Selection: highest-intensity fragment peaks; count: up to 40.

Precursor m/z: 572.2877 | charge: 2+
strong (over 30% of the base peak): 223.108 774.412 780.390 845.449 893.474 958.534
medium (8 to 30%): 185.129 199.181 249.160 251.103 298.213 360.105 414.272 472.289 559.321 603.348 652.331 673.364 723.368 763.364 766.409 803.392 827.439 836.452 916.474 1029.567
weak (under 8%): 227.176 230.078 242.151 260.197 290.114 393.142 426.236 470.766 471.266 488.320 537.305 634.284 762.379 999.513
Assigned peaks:
m/z 223.11: a2
m/z 893.47: y7
m/z 780.39: y6
m/z 251.10: b2
m/z 652.33: y5
m/z 763.36: y6-NH3
m/z 537.31: y4
m/z 393.14: DNY internal
m/z 260.20: y2
m/z 762.38: y6-H2O
Call: SYLQDNYLK (prob. 99%)
Mods: none
Formula: C52H78N12O17
Intensity explained: 38%
Cleavages seen: 5 of 8
Source protein: U3 small nucleolar RNA-associated protein 6 (UTP6, Q02354)
Protein positions: 412-420
Precursor neutral mass: 1142.561 Da
Residues the ladder does not order: S1-Y2, N6-Y7, L8-K9

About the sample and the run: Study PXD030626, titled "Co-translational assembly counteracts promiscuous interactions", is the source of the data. The sample was sourced from Saccharomyces cerevisiae. The study asks whether structural motifs in yeast nucleoporins drive co-translational assembly of nuclear pore subcomplexes. Quantitative mass spectrometry of StrepII-tagged Nsp1 pull-downs compared complex composition between Nup57 wild-type and Nup57 mutant strains (alpha-beta domain deletion and CCS1 chimeras with Nup82). The sample: material: affinity pull-down eluate. Protein cleavage by trypsin. The mass spectrometer used for acquisition was Orbitrap Fusion Lumos. Where isotope peaks gave a fragment's charge, it was converted to its singly charged m/z.